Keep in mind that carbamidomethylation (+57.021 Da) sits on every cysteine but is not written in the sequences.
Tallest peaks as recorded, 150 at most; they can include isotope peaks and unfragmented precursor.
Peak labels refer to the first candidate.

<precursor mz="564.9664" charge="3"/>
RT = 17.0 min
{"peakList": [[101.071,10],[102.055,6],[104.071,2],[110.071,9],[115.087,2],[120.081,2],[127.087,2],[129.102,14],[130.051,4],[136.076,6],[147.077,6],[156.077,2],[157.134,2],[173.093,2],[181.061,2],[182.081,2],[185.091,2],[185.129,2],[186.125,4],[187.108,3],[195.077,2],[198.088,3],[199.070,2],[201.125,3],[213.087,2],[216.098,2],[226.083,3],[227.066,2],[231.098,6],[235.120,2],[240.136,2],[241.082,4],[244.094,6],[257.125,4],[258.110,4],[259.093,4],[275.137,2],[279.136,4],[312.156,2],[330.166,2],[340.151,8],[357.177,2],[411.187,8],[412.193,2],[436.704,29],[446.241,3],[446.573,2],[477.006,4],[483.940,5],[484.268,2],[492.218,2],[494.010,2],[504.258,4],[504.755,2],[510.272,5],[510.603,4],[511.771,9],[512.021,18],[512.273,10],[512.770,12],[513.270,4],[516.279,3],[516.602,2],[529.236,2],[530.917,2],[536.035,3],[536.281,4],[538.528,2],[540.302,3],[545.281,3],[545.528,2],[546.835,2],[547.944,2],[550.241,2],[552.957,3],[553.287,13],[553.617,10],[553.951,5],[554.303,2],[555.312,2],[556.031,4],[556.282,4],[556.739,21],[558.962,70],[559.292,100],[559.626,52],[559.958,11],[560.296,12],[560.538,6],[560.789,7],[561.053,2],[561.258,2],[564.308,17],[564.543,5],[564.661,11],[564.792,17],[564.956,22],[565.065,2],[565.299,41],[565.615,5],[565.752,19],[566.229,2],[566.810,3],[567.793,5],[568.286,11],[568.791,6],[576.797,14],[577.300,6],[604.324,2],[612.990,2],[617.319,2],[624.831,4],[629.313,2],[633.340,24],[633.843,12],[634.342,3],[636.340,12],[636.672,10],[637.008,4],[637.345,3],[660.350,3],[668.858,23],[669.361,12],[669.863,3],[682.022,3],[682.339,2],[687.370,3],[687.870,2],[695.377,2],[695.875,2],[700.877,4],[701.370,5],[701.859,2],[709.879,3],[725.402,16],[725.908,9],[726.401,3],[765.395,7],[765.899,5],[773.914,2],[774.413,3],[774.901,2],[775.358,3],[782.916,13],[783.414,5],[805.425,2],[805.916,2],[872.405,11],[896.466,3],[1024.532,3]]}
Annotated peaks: 147.077 [y1], 275.137 [y2], 896.466 [y7], 1024.532 [y9], 512.770 [y9^2], 576.797 [y10^2], 633.340 [y11^2], 668.858 [y12^2], 446.241 [y12^3], 725.402 [y13^2], 483.940 [y13^3], 782.916 [y14^2], 244.094 [b2], 357.177 [b3], 709.879 [b13^2], 773.914 [b14^2], 130.051 [y1-NH3], 257.125 [y2-H2O], 258.110 [y2-NH3], 198.088 [y3-NH3^2], 504.258 [y9-NH3^2], 567.793 [y10-H2O^2], 568.286 [y10-NH3^2], 624.831 [y11-NH3^2], 660.350 [y12-NH3^2], 226.083 [b2-H2O], 227.066 [b2-NH3], 340.151 [b3-NH3], 411.187 [b4-NH3], 700.877 [b13-H2O^2], 701.370 [b13-NH3^2], 765.395 [b14-NH3^2], 101.071 [a1], 216.098 [a2], 558.962 [prec-H2O^3], 559.292 [prec-NH3^3], 157.134 [internal LA-CO], 185.129 [internal LA], 102.055 [Imm-E], 110.071 [Imm-H], 412.193 [b4-NH3 isotope], 446.573 [y12^3 isotope], 504.755 [y9-NH3^2 isotope], 513.270 [y9^2 isotope], 559.626 [prec-NH3^3 isotope], 559.958 [prec-NH3^3 2nd isotope], 560.296 [prec-NH3^3 3rd isotope], 568.791 [y10-NH3^2 isotope], 577.300 [y10^2 isotope], 633.843 [y11^2 isotope], 634.342 [y11^2 2nd isotope], 669.361 [y12^2 isotope], 669.863 [y12^2 2nd isotope], 725.908 [y13^2 isotope], 765.899 [b14-NH3^2 isotope], 774.413 [b14^2 isotope], 783.414 [y14^2 isotope]
Peptide: QDLALQGAKERAHQQ, probability 99%
Modifications: none
Matched intensity: 53%
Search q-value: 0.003
Protein: Chromogranin-A (CHGA, P10645)
Position in protein: 80-94
Precursor neutral mass: 1691.877 Da
Stretches of unproven order: G7-A8, K9-H13

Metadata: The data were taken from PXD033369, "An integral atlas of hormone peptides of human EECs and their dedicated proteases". The biological material was derived from Homo sapiens. The sample: genotype: wild type. Note that the peptides were measured with no protease digestion. Acquisition instrument: Orbitrap Exploris 480.